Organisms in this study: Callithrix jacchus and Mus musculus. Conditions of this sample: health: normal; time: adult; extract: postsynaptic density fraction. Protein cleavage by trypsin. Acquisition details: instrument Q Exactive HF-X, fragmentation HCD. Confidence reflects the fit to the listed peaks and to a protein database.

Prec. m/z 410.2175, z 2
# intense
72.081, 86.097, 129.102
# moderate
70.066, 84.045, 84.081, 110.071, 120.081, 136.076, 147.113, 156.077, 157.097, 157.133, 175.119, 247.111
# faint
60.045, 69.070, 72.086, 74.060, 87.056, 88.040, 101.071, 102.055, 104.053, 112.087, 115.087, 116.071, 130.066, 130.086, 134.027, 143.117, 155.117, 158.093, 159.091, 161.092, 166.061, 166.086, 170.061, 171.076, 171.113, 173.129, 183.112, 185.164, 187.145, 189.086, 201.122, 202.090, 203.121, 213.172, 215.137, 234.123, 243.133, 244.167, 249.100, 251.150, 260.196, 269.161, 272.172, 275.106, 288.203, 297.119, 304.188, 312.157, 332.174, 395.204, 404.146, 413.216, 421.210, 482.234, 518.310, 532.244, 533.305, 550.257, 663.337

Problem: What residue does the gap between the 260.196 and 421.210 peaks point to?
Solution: The peaks are 161.014 apart, matching cysteine (C) with carboxymethylation with residue mass 161.015.

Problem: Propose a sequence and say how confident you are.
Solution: GVIEC[Carboxymethyl]LK, very likely

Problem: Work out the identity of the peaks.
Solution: 147.113 = y(1) | 260.196 = y(2) | 421.210 = y(3) | 550.257 = y(4) | 663.337 = y(5) | 332.174 = y(5)^2 | 157.097 = b(2) | 130.086 = y(1)-17 | 532.244 = y(4)-18 | 129.102 = a(2) | 215.137 = internal IE-28 | 243.133 = internal IE | 247.111 = internal C[Carboxymethyl]L-28 | 275.106 = internal C[Carboxymethyl]L | 404.146 = internal IEC[Carboxymethyl] | 72.081 = Imm-V | 84.045 = Imm-E-18 | 84.081 = Imm-K-17 | 86.097 = Imm-L/I | 102.055 = Imm-E

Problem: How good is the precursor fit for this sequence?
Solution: m/z (calc) = 410.2177; error = -0.4 ppm.

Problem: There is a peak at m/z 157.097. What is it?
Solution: m/z 157.097 is identified as b(2), representing the first 2 residues (GV), charge 1+.